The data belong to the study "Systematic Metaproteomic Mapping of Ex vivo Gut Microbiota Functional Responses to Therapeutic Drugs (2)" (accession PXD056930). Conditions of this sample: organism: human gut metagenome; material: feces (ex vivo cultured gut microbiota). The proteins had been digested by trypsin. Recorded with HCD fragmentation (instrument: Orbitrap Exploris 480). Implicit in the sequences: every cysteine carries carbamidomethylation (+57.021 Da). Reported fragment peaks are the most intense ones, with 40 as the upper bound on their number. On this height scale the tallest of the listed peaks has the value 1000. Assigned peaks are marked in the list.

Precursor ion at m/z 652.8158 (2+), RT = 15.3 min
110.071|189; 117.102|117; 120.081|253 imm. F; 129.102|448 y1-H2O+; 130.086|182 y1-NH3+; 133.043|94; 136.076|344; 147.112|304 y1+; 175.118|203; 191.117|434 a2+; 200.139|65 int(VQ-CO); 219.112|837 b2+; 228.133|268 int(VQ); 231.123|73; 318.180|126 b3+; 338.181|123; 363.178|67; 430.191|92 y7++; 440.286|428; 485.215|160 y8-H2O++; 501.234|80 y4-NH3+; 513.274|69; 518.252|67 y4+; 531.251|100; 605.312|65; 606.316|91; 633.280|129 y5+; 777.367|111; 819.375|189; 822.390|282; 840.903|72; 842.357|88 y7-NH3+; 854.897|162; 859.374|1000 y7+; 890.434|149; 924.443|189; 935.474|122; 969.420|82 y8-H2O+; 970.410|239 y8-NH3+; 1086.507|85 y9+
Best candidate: AFVQPEDQNEK
Match probability: 90%
Next best: nothing close
Molecular formula: C56H85N15O21
Monoisotopic mass: 1303.6044 Da
Precursor mass error: +9.7 ppm
Bond coverage: 6 of 10
Precursor neutral mass: 1303.617 Da